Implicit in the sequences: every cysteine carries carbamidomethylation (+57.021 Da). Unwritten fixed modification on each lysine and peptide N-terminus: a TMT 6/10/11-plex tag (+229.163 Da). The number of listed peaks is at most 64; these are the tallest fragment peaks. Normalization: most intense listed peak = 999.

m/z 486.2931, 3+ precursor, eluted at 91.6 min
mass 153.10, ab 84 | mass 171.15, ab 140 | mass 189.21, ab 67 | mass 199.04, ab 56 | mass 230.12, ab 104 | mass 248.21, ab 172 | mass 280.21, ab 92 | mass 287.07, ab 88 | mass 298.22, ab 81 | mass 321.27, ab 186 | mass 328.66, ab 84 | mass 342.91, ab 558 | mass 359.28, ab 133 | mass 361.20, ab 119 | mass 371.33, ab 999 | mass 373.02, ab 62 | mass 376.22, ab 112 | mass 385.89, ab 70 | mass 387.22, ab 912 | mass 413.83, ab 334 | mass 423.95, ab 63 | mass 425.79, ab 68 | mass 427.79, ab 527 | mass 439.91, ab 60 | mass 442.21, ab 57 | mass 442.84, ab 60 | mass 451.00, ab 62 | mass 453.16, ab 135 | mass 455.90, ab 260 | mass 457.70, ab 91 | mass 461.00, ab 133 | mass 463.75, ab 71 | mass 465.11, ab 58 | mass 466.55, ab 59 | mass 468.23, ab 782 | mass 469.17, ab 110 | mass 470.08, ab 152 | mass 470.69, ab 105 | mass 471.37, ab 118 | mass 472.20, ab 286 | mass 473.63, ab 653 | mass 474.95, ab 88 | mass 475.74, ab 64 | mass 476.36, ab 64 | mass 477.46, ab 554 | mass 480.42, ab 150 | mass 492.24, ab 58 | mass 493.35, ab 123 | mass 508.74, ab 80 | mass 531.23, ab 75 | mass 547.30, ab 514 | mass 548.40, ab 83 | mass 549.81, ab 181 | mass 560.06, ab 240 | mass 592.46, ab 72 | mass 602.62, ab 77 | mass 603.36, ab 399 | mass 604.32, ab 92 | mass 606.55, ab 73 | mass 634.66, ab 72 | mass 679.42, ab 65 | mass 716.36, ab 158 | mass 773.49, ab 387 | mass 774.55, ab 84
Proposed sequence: FVAHGLMILAR
Assignment confidence: 0.99
Chemical formula: C65[13C]4H114N17[15N]O14S
Calculated mass: 1455.8587 Da
Mass error: -0.9 ppm
Explained intensity: 50%
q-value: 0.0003
Protein: DNA topoisomerase 3-alpha (TOP3A, Q13472)
Protein positions: 465-475
Organism: Homo sapiens
Annotated peaks: 359.28: y3 +LAR, 472.20: y4 +I, 603.36: y5 +M, 716.36: y6 +L, 773.49: y7 +G, 387.22: y7^2, 455.90: y8^2 +H, 361.20: y10^3 +VA, 476.36: b2 +FV, 547.30: b3 +A, 342.91: b4^2 +H, 371.33: b5^2 +G, 427.79: b6^2 +L, 493.35: b7^2 +M, 549.81: b8^2 +I, 606.55: b9^2 +L, 480.42: prec-H2O^3, 548.40: b3+i, 604.32: y5+i, 774.55: y7+i

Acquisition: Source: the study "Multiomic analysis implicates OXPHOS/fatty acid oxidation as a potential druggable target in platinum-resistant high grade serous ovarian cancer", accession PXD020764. The sample analysed here came from Homo sapiens. Paired high grade serous ovarian cancer cell lines taken from three patients before and after acquiring platinum resistance were treated with carboplatin (8 and 24 hours) or vehicle, in biological triplicate, and profiled by multiomics to find pathways linked to resistance. These runs are the acetylome of the cell lines, multiplexed as six TMT-10plex groups, each with a pooled bridge channel. Conditions of this sample: material: cells; health: high grade serous ovarian cancer; extract: acetyl-lysine peptide enrichment (acetylome); multiplexed conditions: cell line pairs (platinum-sensitive and resistant), carboplatin 8 h, 24 h or vehicle, plus bridge channel. The protein sample was treated with trypsin for digestion. Acquisition details: instrument Orbitrap Fusion, fragmentation CID. Fragment m/z values are accurate only to about 0.5.